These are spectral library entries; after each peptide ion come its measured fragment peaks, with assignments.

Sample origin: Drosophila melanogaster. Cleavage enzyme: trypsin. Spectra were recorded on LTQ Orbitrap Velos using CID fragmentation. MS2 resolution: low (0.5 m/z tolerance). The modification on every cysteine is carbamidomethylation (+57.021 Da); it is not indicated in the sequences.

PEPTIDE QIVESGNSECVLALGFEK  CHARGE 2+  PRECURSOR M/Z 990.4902
480.25	761	y(4)
593.33	528	y(5)
664.42	999	y(6)
777.48	789	y(7)
798.39	158	b(8)-NH3
861.20	180	y(16)-H2O++
870.03	236	y(16)++
876.60	314	y(8)
926.49	159	y(17)++ or b(9)-H2O
940.36	238	?
955.25	270	?
1036.48	673	y(9)
1037.46	277	y(9) M+1
1165.52	543	y(10)
1166.55	218	y(10) M+1
1185.44	172	b(11)-H2O
1186.49	177	b(11)-NH3
1203.44	187	b(11)
1252.59	870	y(11)
1253.62	293	y(11) M+1
1298.48	260	b(12)-H2O
1299.65	227	b(12)-H2O M+1
1316.64	217	b(12)
1366.72	286	y(12)
1369.71	260	b(13)-H2O
1370.63	306	b(13)-NH3
1387.58	258	b(13)
1423.63	741	y(13)
1424.65	313	y(13) M+1
1482.67	267	b(14)-H2O
1483.64	340	?
1493.72	163	y(14)-NH3
1500.63	391	b(14)
1501.64	187	b(14) M+1
1510.73	992	y(14)
1511.78	352	y(14) M+1
1639.78	676	y(15)
1640.76	336	y(15) M+1
1738.86	642	y(16)
1739.92	373	y(16) M+1
Probability correct: 99%

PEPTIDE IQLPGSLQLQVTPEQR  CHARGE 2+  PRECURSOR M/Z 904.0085
303.29	39	y(2)
529.28	330	y(4)
530.27	55	y(4) M+1
586.26	33	?
596.39	36	b(6)
630.35	329	y(5)
631.34	96	y(5) M+1
709.28	43	b(7)
718.21	83	?
727.12	999	y(13)++
727.96	114	?
729.41	138	y(6)
730.57	55	y(6) M+1
774.64	50	?
783.66	650	y(14)++
784.45	66	?
837.55	58	b(8)
838.54	34	b(8) M+1
857.48	196	y(7)
858.57	61	y(7) M+1
950.58	47	b(9)
970.49	154	y(8)
971.47	71	y(8) M+1
1078.55	56	b(10)
1079.62	45	b(10) M+1
1098.55	117	y(9)
1099.53	71	y(9) M+1
1150.60	32	?
1177.65	179	b(11)
1178.65	113	b(11) M+1
1211.72	42	y(10)
1260.75	53	b(12)-H2O
1261.71	57	b(12)-NH3
1278.73	163	b(12)
1279.68	102	b(12) M+1
1280.72	51	?
1452.72	264	y(13)
1453.73	239	y(13) M+1
1454.67	62	?
1565.83	42	y(14)
Probability correct: 99%

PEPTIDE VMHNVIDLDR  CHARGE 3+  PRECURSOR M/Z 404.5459
173.22	67	?
175.22	66	y(1)
247.20	94	?
275.21	153	?
277.32	196	?
291.32	85	b(5)++
311.35	78	?
316.37	128	y(5)++
318.46	108	?
325.34	130	?
330.45	79	?
333.88	953	?
339.42	68	?
347.69	139	b(6)++
348.35	103	?
351.36	359	?
358.15	150	?
359.26	75	?
360.40	67	?
368.24	115	b(3)
369.23	132	?
371.39	135	?
373.65	68	?
376.32	118	?
416.32	95	?
454.49	65	?
491.54	67	y(8)++
505.65	95	?
506.59	98	?
512.46	112	?
514.39	296	?
518.22	999	y(4)
519.28	128	?
523.43	309	?
556.58	216	?
581.30	361	b(5)
582.26	82	b(5) M+1
595.42	71	?
607.40	116	?
631.36	110	y(5)
Probability correct: 99%